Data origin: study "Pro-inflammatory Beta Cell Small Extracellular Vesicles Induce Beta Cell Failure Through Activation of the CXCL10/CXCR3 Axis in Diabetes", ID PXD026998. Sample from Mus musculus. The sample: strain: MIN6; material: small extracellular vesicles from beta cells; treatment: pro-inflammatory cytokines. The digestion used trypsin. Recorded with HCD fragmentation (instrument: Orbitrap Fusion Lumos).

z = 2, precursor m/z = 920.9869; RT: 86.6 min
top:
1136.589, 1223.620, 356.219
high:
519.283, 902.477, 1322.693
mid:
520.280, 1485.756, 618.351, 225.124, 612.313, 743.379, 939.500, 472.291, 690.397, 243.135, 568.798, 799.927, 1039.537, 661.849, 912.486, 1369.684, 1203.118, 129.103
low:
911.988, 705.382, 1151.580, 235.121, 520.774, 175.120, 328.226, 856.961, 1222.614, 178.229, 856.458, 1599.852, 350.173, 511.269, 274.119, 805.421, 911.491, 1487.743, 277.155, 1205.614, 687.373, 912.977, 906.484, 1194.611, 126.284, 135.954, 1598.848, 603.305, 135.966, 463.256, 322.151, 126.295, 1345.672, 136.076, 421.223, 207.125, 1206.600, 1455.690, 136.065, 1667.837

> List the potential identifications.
{"[Acetyl]-SILYVSPHPDAFPSLR": "99%"}

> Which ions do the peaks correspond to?
175.120 (y1 +R), 472.291 (y4 +PSL), 690.397 (y6 +AF), 805.421 (y7 +D), 902.477 (y8 +P), 1039.537 (y9 +H), 1136.589 (y10 +P), 568.798 (y10++), 1223.620 (y11 +S), 612.313 (y11++), 1322.693 (y12 +V), 661.849 (y12++), 1485.756 (y13 +Y), 743.379 (y13++), 1598.848 (y14 +L), 799.927 (y14++), 856.458 (y15++ +I), 243.135 (b2 +[Acetyl]-SI), 356.219 (b3 +L), 519.283 (b4 +Y), 618.351 (b5 +V), 705.382 (b6 +S), 939.500 (b8 +PH), 1151.580 (b10 +PD), 1222.614 (b11 +A), 1369.684 (b12 +F), 511.269 (y9-H2O++), 1205.614 (y11-H2O), 1206.600 (y11-NH3), 603.305 (y11-H2O++), 225.124 (b2-H2O), 687.373 (b6-H2O), 328.226 (a3), 911.988 (prec-H2O++), 207.125 (int PH-CO), 235.121 (int PH), 277.155 (int LY), 322.151 (int SPH), 350.173 (int YVS), 421.223 (int VSPH), 463.256 (int LYVS), 136.076 (immonium Y), 856.961 (y15++ isotope), 912.486 (prec-H2O++ isotope), 1599.852 (y14 isotope)

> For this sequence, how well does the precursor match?
Referenced to the computed m/z of 920.9832, the error is +4.0 ppm.

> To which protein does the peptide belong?
Valine--tRNA ligase (Vars1, Q9Z1Q9), residues 2 to 17.

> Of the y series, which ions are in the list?
y1, y4, y6, y7, y8, y9, y10, y11, y12, y13, y14 and y15.

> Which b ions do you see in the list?
b2, b3, b4, b5, b6, b8, b10, b11 and b12.